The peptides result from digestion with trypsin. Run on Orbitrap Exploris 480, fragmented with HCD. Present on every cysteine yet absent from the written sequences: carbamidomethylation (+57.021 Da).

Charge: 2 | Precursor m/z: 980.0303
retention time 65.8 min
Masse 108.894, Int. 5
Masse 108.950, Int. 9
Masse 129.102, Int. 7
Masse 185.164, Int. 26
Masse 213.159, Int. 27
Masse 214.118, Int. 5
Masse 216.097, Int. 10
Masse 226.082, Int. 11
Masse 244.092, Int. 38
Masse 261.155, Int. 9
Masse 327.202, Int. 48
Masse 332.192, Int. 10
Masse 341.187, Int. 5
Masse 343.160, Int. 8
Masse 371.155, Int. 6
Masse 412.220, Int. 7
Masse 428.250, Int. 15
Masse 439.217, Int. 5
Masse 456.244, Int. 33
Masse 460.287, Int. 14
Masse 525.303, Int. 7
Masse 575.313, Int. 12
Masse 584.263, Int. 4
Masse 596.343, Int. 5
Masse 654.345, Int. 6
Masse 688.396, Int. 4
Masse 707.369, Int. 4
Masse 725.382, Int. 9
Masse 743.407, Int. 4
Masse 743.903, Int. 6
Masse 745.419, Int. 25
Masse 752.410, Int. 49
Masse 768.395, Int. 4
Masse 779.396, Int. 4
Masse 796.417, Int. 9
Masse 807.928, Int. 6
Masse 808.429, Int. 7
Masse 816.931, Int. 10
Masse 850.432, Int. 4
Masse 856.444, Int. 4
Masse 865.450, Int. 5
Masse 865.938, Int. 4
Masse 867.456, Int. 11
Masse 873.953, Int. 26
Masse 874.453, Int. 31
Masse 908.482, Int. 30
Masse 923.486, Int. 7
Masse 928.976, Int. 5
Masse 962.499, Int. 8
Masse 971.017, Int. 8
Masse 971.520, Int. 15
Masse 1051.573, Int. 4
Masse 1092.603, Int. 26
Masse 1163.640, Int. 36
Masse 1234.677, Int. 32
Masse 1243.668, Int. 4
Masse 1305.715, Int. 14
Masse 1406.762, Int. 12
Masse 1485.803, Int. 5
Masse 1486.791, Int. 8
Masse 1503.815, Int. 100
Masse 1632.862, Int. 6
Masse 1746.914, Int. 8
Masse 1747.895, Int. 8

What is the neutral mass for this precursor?
1958.046 Da, calculated as (m/z − 1.00728) × 2.

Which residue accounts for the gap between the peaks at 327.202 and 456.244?
Difference 129.042, in line with glutamate (E) (residue mass 129.043).

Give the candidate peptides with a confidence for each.
IVNEPTAAALAYGIDKANK (near certain)

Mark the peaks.
129.102 y1-H2O
185.164 a2
213.159 b2
214.118 VN internal
216.097 NE-CO internal
226.082 NE-H2O internal
244.092 NE internal
261.155 y2
327.202 b3
332.192 y3
343.160 VNE internal
412.220 PTAAA internal
428.250 a4
439.217 b4-NH3
456.244 b4
460.287 y4
525.303 PTAAAL internal
575.313 y5
654.345 b6
688.396 y6
707.369 b7-H2O
725.382 b7
743.407 y15-H2O²⁺
743.903 y15-NH3²⁺
745.419 y7
752.410 y15²⁺
779.396 b8-NH3
796.417 b8
807.928 y16-H2O²⁺
808.429 y16-H2O²⁺ iso1
816.931 y16²⁺
850.432 b9-NH3
867.456 b9
873.953 y17²⁺
874.453 y17²⁺ iso1
908.482 y8
923.486 y18²⁺
962.499 y9-NH3
971.017 prec-H2O²⁺
971.520 prec-NH3²⁺
1051.573 b11
1092.603 y10
1163.640 y11
1234.677 y12
1305.715 y13
1406.762 y14
1485.803 y15-H2O
1486.791 y15-NH3
1503.815 y15
1632.862 y16
1746.914 y17

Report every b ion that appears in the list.
b2, b3, b4, b6, b7, b8, b9 and b11.